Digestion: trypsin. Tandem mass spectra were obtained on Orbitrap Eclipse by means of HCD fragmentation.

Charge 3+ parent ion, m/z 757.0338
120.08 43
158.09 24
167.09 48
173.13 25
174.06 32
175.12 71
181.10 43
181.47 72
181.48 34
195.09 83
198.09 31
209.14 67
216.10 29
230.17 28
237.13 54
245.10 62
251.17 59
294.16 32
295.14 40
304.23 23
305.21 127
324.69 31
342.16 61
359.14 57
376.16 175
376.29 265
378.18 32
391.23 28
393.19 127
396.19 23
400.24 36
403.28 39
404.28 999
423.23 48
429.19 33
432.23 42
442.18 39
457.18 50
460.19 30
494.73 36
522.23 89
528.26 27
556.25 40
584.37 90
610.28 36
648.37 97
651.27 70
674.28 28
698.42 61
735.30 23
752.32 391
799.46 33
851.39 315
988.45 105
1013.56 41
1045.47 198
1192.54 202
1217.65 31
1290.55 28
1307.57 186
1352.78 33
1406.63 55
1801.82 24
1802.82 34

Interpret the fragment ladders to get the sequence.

Precursor neutral mass is 2268.080 Da (m/z 757.0338, charge state 3+).

y series (read from the C-terminus; start 19.018, water plus a proton):
y1 175.12: +156.10 = R
y 393.19: +218.07 = a mass that would fit A + M(+15.99), or M + S
y 522.23: +129.04 = E
y 651.27: +129.04 = E
y 752.32: +101.05 = T
y 851.39: +99.07 = V
y 988.45: +137.06 = H
y 1045.47: +57.02 = G
y 1192.54: +147.07 = F
y 1307.57: +115.03 = D
y 1406.63: +99.06 = V
MH+ - last y ion: 862.46 = a gap (residues unknown)

b series, read from the N-terminus, beginning at a proton (1.007):
b1 404.28: +403.27 = V with the terminal +304.21
b3 648.37: +244.09 = a mass that would fit M(+15.99) + P

Joining the ladders at b 648.37 and y 1406.63: 215.09 = a mass that would fit N + T, or Q + S

From these steps alone: (tmtpro)-V[gap 244.09][gap 215.09]VDFGHVTEE[gap 218.07]R.

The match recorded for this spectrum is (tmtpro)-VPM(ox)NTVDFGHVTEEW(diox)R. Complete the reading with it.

PM(ox) accounts for the 244.09 gap (calc. 244.088).
NT accounts for the 215.09 gap (calc. 215.091).
W(diox) accounts for the 218.07 gap (calc. 218.069).
Its calculated mass is 2268.081 Da, and the precursor gives 2268.080.

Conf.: 85%
Identified fragments: b1 (404.28) | y5 (752.32) | y6 (851.39) | a1 (376.29) | y9 (1192.54) | y8 (1045.47) | y10 (1307.57) | y2-NH3 (376.16) | y2 (393.19) | cleaved tag (305.21) | y7 (988.45) | b3 (648.37) | b3-CH4SO (584.37) | y3 (522.23) | int GH (195.09) | y1 (175.12) | y4 (651.27) | int HV-CO (209.14) | int PM(ox) (245.10) | int FGH (342.16) | b4-CH4SO (698.42) | int PM(ox)N (359.14) | y11 (1406.63) | int HV (237.13) | int DFGH (457.18) | int GH-CO (167.09) | Imm-F (120.08) | b7-CH4SO (1013.56) | y7^2+ (494.73) | y15-CH4SO iso1 (1802.82) | b5-CH4SO (799.46) | int GHV (294.16) | int NT-H2O (198.09) | b9-CH4SO (1217.65) | int PM(ox)NT (460.19) | int NT (216.10) | y10-NH3 (1290.55) | int PM(ox)NTVD (674.28) | y15-CH4SO (1801.82) | y1-NH3 (158.09) | y5-NH3 (735.30)